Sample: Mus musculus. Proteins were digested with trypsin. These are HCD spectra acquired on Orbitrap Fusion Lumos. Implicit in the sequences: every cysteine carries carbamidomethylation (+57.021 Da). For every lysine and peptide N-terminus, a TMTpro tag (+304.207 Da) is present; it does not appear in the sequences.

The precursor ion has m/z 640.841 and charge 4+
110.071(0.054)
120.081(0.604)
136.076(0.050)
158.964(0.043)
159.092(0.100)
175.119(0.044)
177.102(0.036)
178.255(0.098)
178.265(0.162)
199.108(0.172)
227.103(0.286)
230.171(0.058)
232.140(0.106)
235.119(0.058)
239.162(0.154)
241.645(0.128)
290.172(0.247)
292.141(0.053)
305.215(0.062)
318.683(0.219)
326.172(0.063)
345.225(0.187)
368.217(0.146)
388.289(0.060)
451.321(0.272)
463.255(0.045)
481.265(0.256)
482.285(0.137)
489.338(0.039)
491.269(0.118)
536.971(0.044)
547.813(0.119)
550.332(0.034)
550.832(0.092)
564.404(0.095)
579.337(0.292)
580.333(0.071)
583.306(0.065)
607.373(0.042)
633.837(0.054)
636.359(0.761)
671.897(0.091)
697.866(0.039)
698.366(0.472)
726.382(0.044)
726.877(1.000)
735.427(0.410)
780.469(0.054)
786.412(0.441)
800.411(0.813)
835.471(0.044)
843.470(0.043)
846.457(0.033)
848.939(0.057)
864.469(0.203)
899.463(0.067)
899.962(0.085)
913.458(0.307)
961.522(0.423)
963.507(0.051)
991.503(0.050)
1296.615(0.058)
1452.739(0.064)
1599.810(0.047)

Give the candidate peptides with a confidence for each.
YDRLEIWDGFPEVGPHIGR
Certainty: 99%

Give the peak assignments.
{"imm. H": 110.071, "imm. F": 120.081, "imm. Y": 136.076, "imm. W": 159.092, "y1": 175.119, "internal PE-CO": 199.108, "internal PE": 227.103, "y2": 232.140, "internal PH": 235.119, "y4++": 241.645, "y5++": 290.172, "internal GPH": 292.141, "intact tag": 305.215, "y6++": 318.683, "internal PEV": 326.172, "y3": 345.225, "y7++": 368.217, "y9++": 481.265, "y4": 482.285, "b5++": 491.269, "b6++": 547.813, "y5": 579.337, "b2": 583.306, "y6": 636.359, "b8++": 698.366, "b9++": 726.877, "y7": 735.427, "b10++": 800.411, "b4-NH3": 835.471, "y8-H2O": 846.457, "b11++": 848.939, "y8": 864.469, "b12++": 913.458, "y9": 961.522, "b14++": 991.503, "b9": 1452.739, "b10": 1599.810}

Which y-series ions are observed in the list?
y1, y2, y3, y4, y5, y6, y7, y8 and y9.

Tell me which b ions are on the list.
b2, b5, b6, b8, b9, b10, b11, b12 and b14.

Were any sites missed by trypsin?
Missed cleavage count: 1; located after R3.